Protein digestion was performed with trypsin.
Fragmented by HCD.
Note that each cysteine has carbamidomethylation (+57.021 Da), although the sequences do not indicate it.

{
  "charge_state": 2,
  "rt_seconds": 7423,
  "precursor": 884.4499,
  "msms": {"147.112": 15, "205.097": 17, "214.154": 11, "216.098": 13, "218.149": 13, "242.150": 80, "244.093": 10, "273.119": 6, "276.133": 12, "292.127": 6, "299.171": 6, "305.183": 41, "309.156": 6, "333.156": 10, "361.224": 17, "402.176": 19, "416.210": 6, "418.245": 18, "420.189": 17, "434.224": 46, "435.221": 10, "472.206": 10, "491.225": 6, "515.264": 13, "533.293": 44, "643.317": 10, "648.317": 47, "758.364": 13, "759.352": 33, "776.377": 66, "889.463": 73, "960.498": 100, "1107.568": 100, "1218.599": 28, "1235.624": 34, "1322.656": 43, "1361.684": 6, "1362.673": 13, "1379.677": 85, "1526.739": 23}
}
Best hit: AGIFGSQFAIQDVESAK
Match confidence: confident
Other candidates: n/a
Chemical formula: C79H122N20O26 | Calculated mass: 1766.8839 Da | Precursor error: +0.8 ppm | Explained intensity: 85% | Backbone bonds with an ion: 13 of 16 | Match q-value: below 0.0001 | Protein's organism: Bdellovibrio bacteriovorus | Residues whose order the peaks leave open: A1-I3, S6-Q7
Fragment annotation:
147.112,y1
205.097,int(FG)
214.154,a3
216.098,int(SQ)
218.149,y2
242.150,b3
244.093,int(QD)
273.119,int(GSQ)
276.133,int(QF)
292.127,int(FGS)
305.183,y3
416.210,y4-H2O
420.189,int(FGSQ)
434.224,y4
472.206,int(QDVE)
515.264,b6-H2O
533.293,y5
643.317,b7-H2O
648.317,y6
758.364,y7-H2O
759.352,y7-NH3
776.377,y7
889.463,y8
960.498,y9
1107.568,y10
1322.656,y12
1379.677,y13
1526.739,y14